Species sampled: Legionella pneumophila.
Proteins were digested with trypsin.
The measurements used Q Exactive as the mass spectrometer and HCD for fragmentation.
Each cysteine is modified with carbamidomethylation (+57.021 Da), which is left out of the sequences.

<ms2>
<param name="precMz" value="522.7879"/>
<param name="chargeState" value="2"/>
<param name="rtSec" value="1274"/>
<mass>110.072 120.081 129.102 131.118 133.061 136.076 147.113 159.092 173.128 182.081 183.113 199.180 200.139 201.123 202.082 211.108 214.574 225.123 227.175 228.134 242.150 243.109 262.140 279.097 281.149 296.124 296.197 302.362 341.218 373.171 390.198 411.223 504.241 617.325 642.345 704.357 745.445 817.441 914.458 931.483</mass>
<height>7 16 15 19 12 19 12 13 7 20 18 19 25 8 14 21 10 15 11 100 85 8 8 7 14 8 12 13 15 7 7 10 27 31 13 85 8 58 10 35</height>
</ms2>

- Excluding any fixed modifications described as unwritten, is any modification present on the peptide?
  No, there is none to report.

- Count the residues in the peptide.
  9 residues.

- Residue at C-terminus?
  Residue: lysine (K).

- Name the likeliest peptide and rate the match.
  INISLNQDK - high

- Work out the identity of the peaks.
  129.102 -> y1-H2O, 147.113 -> y1, 173.128 -> internal IS-CO, 183.113 -> internal IS-H2O, 200.139 -> a2, 201.123 -> internal IS, 211.108 -> b2-NH3, 228.134 -> b2, 243.109 -> internal NQ, 262.140 -> y2, 341.218 -> b3, 373.171 -> y3-NH3, 390.198 -> y3, 411.223 -> b4-NH3, 504.241 -> y4, 617.325 -> y5, 704.357 -> y6, 817.441 -> y7, 914.458 -> y8-NH3, 931.483 -> y8

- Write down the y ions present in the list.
  y1, y2, y3, y4, y5, y6, y7 and y8.